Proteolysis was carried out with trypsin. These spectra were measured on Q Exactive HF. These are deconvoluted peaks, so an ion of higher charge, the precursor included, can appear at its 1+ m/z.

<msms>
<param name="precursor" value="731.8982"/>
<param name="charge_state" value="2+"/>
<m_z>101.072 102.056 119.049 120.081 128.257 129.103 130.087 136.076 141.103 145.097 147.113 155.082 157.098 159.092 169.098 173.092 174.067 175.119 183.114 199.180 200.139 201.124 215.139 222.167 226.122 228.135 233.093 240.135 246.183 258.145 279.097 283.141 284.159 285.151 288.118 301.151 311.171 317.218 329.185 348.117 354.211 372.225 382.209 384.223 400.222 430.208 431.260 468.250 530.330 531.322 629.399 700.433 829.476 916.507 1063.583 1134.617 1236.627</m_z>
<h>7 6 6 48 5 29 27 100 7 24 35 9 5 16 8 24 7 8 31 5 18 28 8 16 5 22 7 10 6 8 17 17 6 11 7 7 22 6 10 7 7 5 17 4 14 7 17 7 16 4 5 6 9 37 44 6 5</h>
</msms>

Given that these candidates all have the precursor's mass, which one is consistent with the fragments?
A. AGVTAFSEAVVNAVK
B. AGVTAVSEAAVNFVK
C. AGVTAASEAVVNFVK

A, i.e. AGVTAFSEAVVNAVK. Totals of matched b and y ions: 14 for A, 7 for B and 7 for C.

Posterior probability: 0.99
Interpreted peaks:
  147.113 y1
  246.183 y2
  317.218 y3
  431.260 y4
  530.330 y5
  629.399 y6
  700.433 y7
  829.476 y8
  916.507 y9
  1063.583 y10
  1134.617 y11
  228.135 b3
  329.185 b4
  400.222 b5
  129.103 y1-H2O
  130.087 y1-NH3
  311.171 b4-H2O
  382.209 b5-H2O
  101.072 a2
  200.139 a3
  372.225 a5
  145.097 internal TA-CO
  155.082 internal TA-H2O
  157.098 internal GV
  173.092 internal TA
  183.114 internal VT-H2O
  201.124 internal VT
  240.135 internal GVT-H2O
  258.145 internal GVT
  288.118 internal SEA
  384.223 internal AVVN
  102.056 imm E
  120.081 imm F